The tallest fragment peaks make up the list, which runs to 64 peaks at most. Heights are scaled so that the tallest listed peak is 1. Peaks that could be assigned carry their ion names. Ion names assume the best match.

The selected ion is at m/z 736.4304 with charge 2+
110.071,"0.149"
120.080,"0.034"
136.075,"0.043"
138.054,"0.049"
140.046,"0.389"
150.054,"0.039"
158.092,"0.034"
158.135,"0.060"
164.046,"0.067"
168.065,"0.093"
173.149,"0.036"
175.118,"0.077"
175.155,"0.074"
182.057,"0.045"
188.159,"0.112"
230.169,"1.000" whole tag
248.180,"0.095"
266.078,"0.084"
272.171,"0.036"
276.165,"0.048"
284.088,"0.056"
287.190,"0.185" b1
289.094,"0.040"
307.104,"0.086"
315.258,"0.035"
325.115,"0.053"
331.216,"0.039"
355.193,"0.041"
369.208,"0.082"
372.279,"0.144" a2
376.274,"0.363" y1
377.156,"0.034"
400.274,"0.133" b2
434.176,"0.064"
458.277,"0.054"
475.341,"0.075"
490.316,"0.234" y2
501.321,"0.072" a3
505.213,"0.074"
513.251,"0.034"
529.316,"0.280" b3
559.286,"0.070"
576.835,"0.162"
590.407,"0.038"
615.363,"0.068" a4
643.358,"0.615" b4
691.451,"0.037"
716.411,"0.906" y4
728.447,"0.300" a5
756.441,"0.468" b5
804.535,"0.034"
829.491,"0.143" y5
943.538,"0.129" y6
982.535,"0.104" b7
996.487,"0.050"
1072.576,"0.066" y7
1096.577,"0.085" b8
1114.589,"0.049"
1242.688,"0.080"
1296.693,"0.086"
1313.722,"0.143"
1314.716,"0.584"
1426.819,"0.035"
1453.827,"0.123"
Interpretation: (tmt)-GLENLPENK(tmt) - very high, 99%
Mods: a TMT 6/10/11-plex tag on the N-terminus and a TMT 6/10/11-plex tag on K9; Chemical formula: C59[13C]8H112N14[15N]2O20; Theoretical neutral mass: 1470.8448 Da; Explained intensity: 58%; Cleavages seen: 7 of 8; Protein match: 1-acylglycerol-3-phosphate O-acyltransferase (NEMVEDRAFT_v1g246362, A7SNE7); Residues: 84-92; Organism: Nematostella vectensis; Observed mass: 1470.846 Da; Residues whose order the peaks leave open: P6-E7

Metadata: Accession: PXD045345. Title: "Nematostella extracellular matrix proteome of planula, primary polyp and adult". This one is from Nematostella vectensis. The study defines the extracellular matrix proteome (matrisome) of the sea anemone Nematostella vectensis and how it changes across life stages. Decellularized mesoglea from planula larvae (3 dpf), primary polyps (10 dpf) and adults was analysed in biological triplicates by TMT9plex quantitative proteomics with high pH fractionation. Recorded for this sample: material: decellularized mesoglea (extracellular matrix). The enzyme used for digestion was trypsin. Acquisition instrument: Q Exactive.